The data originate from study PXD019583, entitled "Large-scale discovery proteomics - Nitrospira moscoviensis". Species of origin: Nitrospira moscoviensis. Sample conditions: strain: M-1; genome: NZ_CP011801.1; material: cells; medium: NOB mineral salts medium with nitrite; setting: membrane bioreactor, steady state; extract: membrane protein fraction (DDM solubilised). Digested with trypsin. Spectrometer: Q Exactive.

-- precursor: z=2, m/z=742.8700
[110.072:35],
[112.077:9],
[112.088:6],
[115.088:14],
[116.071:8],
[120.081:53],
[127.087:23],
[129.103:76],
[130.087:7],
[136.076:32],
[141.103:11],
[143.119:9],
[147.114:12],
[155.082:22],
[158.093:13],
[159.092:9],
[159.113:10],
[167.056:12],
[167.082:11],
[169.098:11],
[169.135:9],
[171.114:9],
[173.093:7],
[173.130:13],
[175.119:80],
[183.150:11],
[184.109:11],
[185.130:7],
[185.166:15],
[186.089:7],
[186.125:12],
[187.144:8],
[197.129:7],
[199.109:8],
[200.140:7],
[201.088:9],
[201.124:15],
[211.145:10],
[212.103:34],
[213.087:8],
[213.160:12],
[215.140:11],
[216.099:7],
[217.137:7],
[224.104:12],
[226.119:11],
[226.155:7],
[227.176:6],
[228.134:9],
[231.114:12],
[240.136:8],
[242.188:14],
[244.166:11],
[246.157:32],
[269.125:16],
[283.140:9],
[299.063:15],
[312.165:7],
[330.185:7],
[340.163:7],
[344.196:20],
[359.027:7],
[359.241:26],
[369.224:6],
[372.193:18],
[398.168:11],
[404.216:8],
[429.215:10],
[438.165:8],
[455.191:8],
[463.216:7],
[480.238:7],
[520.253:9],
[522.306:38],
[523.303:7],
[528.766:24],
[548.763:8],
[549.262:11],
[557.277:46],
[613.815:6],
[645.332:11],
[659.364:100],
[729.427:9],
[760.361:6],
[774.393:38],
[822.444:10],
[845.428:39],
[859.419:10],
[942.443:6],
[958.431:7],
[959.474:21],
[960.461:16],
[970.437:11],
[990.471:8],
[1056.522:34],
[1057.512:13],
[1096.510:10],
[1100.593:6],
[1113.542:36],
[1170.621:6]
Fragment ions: y1 175.119 | y2 246.157 | y3 359.241 | y4 522.306 | y5 659.364 | y6 774.393 | y7 845.428 | y8 959.474 | y8^2 480.238 | y9 1056.522 | y9^2 528.766 | y10 1113.542 | y10^2 557.277 | y11^2 613.815 | b3 372.193 | b4 429.215 | y1-17 158.093 | y8-17 942.443 | y9-17^2 520.253 | y10-17 1096.510 | y10-17^2 548.763 | a2 231.114 | a3 344.196 | GP-28 internal 127.087 | IG-28 internal 143.119 | GP internal 155.082 | IG internal 171.114 | PN-28 internal 184.109 | LA internal 185.130 | NA internal 186.089 | PN internal 212.103 | GPN internal 269.125 | PNA internal 283.140 | GPNA internal 340.163 | PNAD internal 398.168 | H immonium 110.072 | R-17 immonium 112.088 | F immonium 120.081 | Y immonium 136.076
Potential peptides:
  [Gln->pyro-Glu]-QFIGPNADHYLAR (confident, 99%)
Modifications: cyclisation to pyroglutamate on the N-terminus
Monoisotopic mass: 1483.7208 Da
Precursor mass error: +3.1 ppm
Matched intensity: 59%
Bond coverage: 11 of 12
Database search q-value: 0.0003
Observed mass: 1483.725 Da